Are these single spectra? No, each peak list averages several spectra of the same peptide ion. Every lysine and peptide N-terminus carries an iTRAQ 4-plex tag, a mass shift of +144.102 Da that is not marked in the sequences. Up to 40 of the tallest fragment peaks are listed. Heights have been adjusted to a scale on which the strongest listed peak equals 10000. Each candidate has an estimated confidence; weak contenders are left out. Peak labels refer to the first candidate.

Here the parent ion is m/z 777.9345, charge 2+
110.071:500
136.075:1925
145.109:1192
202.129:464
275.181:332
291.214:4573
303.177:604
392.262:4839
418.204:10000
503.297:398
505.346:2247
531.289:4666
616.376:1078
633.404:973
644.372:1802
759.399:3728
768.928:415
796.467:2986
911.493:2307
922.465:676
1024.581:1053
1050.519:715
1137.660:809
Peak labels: 136.075 -> imm(Y) | 145.109 -> whole tag | 202.129 -> b1 | 275.181 -> a2 | 291.214 -> y1 | 303.177 -> b2 | 392.262 -> y2 | 418.204 -> b3 | 503.297 -> a4 | 505.346 -> y3 | 531.289 -> b4 | 616.376 -> y4-NH3 | 633.404 -> y4 | 644.372 -> b5 | 759.399 -> b6 | 768.928 -> p-H2O++ | 796.467 -> y5 | 911.493 -> y6 | 922.465 -> b7 | 1024.581 -> y7 | 1050.519 -> b8 | 1137.660 -> y8
Best match: GTDLIDYQITK (confidence 99%)
Molecular formula: C64[13C]6H115N15[15N]2O22
Monoisotopic mass: 1553.8545 Da
Bond coverage: 10 of 10
Order taken from the database: none

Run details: The sample under study is from Plasmodium falciparum. The fragmentation method was HCD.